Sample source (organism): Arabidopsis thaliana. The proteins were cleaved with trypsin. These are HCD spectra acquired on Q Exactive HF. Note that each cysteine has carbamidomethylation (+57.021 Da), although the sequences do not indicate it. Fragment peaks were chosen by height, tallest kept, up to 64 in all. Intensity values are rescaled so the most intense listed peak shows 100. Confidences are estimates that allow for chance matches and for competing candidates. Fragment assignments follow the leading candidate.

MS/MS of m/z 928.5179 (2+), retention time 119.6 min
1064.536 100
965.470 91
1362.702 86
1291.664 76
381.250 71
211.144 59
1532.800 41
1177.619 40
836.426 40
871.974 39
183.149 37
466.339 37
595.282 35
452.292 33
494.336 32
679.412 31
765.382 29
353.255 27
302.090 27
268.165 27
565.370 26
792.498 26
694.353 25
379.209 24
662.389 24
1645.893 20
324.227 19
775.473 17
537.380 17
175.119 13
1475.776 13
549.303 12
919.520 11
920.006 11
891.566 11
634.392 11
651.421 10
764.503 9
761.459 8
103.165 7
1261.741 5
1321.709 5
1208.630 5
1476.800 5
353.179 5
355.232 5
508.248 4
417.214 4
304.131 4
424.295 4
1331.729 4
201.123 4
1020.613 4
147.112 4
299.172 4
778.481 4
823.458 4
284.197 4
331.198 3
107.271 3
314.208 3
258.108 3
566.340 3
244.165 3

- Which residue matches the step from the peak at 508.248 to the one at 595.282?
  A residue mass of 87.032, that of serine (S), matches the observed gap of 87.034.

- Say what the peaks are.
  175.119  y1
379.209  y3
508.248  y4
595.282  y5
694.353  y6
765.382  y7
836.426  y8
965.470  y9
1064.536  y10
1177.619  y11
1291.664  y12
1362.702  y13
1475.776  y14
1532.800  y15
1645.893  y16
823.458  y16++
871.974  y17++
211.144  b2
324.227  b3
381.250  b4
494.336  b5
565.370  b6
679.412  b7
792.498  b8
891.566  b9
1020.613  b10
1261.741  b13
662.389  b7-NH3
775.473  b8-NH3
183.149  a2
353.255  a4
466.339  a5
537.380  a6
651.421  a7
764.503  a8
919.520  p-H2O++
920.006  p-NH3++
268.165  internal PLG
284.197  internal LGL
299.172  internal LAN
355.232  internal LGLA

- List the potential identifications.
  LPLGLANLVEAAVSEGFR
P(correct): 0.99

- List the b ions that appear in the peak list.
  b2, b3, b4, b5, b6, b7, b8, b9, b10 and b13.